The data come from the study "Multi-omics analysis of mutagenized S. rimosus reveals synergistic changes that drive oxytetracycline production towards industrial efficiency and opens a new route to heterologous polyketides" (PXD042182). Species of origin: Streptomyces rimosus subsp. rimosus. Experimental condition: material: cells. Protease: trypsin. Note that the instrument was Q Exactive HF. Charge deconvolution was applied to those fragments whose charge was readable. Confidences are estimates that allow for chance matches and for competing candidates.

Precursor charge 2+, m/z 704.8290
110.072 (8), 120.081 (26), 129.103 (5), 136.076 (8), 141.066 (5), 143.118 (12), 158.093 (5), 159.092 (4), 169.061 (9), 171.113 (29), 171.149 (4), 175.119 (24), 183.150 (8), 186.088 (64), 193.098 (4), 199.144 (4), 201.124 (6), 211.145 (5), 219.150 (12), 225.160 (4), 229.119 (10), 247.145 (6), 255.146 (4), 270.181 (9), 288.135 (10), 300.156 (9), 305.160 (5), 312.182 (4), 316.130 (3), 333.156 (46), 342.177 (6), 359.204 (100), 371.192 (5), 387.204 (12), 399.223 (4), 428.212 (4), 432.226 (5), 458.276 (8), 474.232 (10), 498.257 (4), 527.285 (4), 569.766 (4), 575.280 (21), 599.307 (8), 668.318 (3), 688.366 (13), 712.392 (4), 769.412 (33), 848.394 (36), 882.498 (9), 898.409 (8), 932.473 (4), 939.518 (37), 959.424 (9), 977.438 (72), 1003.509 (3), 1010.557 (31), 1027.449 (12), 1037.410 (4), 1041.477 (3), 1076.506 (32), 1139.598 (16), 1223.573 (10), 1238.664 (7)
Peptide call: ANFVEC[+57.0215]ITDPSR - firm, 99%
Modified residues: carbamidomethylation on C6
Chemical formula: C59H93N17O21S
Theoretical neutral mass: 1407.6453 Da
Intensity explained: 59%
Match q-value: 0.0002
Protein's organism: Streptomyces rimosus
Neutral mass: 1407.643 Da
Order not fixed by the main ion series: A1-N2, P10-S11
Identified fragments: 175.119 (y1), 359.204 (y3), 474.232 (y4), 575.280 (y5), 688.366 (y6), 848.394 (y7), 977.438 (y8), 1076.506 (y9), 1223.573 (y10), 186.088 (b2), 333.156 (b3), 432.226 (b4), 342.177 (y3-NH3), 959.424 (y8-H2O), 169.061 (b2-NH3), 316.130 (b3-NH3), 158.093 (a2), 305.160 (a3), 201.124 (int. VE-CO), 219.150 (int. FV-CO), 229.119 (int. VE), 247.145 (int. FV), 120.081 (F immonium)